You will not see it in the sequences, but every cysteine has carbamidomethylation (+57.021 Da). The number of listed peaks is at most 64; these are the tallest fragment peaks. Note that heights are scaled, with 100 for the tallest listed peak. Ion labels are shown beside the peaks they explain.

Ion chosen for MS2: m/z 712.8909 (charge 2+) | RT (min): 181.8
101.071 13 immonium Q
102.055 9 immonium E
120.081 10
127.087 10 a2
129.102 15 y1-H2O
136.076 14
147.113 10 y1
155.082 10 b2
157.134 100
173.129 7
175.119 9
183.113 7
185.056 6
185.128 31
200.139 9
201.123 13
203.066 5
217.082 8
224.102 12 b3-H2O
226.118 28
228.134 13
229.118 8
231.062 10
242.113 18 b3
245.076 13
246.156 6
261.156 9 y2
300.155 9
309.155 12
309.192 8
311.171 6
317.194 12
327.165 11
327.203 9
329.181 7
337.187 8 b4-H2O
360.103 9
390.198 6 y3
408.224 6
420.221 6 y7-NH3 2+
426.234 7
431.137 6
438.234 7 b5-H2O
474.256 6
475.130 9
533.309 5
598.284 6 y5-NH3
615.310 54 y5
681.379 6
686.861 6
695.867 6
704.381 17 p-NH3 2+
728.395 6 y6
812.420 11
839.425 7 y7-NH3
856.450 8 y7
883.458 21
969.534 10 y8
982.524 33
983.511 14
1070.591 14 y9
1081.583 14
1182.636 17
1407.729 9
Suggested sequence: GPSLTIQIPQENK
How sure: 99%
Lower-ranked matches: none in contention
Calculated mass: 1423.7671 Da | Precursor error: +0.1 ppm | Intensity explained: 31% | Bonds covered: 10 of 12 | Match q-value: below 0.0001
Likely co-fragmented peptide: AIDDEDAPQTVVAMNHIAAR, charge 3, m/z 713.02; its peaks: 175.119 is y1; 185.128 is b2; 246.156 is y2; 300.155 is b3; 317.194 is y3; 681.379 is y6; 812.420 is y7; 883.458 is y8; 982.524 is y9; 1182.636 is y11

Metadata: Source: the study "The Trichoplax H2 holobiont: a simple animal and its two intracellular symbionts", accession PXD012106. The sample originates from Trichoplax sp. H2. Conditions of this sample: material: whole animals. Digestion protease: trypsin. Spectra were acquired by HCD fragmentation; the instrument was Q Exactive.